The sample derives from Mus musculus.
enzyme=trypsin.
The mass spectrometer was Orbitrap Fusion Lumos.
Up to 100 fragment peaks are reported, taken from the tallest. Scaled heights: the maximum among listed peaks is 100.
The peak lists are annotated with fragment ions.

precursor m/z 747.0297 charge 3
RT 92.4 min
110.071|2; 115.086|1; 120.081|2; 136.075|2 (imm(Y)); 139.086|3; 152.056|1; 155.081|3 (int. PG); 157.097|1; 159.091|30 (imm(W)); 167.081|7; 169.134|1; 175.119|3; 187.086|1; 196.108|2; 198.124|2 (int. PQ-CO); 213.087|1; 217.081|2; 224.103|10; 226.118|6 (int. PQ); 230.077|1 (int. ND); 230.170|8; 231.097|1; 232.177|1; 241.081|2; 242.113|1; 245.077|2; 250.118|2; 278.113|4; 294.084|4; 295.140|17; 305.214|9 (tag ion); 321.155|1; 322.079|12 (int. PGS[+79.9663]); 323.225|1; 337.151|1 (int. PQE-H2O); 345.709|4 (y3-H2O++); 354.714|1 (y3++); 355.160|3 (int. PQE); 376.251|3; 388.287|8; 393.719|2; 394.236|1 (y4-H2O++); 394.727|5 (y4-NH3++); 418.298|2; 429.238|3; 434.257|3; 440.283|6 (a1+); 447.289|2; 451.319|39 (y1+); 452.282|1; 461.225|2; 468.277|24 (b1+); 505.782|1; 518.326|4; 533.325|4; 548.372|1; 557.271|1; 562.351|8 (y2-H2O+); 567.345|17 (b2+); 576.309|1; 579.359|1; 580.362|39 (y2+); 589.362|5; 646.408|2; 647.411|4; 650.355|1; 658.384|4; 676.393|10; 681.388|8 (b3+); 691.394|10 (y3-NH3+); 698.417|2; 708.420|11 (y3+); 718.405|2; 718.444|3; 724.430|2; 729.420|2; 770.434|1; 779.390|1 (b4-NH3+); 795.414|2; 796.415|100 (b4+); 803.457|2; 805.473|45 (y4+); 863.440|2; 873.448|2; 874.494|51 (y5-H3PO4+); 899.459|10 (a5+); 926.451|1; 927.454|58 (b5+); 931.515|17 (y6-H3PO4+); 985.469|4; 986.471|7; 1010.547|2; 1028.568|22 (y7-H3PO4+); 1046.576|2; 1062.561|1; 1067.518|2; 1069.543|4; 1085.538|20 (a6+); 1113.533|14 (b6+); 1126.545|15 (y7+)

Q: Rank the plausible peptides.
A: [+304.2071]-YVNDMWPGS[+79.9663]PQEK[+304.2071], 99%

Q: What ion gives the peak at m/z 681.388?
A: Assignment for m/z 681.388: b3+, i.e. the first 3 residues (YVN), charge 1+.